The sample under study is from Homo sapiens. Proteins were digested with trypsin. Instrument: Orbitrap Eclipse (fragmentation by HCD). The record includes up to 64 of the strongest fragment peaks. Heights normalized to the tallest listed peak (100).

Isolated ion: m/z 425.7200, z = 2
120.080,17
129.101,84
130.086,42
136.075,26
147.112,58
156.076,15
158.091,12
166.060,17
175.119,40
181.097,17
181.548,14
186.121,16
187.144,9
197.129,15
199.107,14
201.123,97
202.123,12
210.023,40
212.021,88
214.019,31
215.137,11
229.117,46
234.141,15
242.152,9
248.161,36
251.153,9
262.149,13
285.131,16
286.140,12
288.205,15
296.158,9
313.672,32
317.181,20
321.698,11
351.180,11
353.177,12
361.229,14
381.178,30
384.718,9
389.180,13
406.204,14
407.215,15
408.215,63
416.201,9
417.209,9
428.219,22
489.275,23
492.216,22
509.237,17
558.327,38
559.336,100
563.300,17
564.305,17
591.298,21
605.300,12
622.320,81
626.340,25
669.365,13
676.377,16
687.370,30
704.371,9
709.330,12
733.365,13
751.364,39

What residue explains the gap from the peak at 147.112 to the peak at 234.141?
A residue mass of 87.032, that of serine (S), matches the observed gap of 87.029.

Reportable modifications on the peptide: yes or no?
Yes, it carries oxidation on M5.

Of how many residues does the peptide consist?
The peptide has 7 residues.

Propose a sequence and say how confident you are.
VELQM(ox)SK
Chance of being right: 99%

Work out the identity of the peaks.
m/z 201.123: a2
m/z 129.101: y1-H2O
m/z 622.320: y5
m/z 147.112: y1
m/z 229.117: b2
m/z 130.086: y1-NH3
m/z 751.364: y6
m/z 381.178: y3
m/z 317.181: y3-CH4SO
m/z 509.237: y4
m/z 234.141: y2
m/z 605.300: y5-NH3
m/z 417.209: prec-NH3++

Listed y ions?
y1, y2, y3, y4, y5 and y6.

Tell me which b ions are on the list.
b2.

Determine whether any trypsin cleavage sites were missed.
The peptide contains none.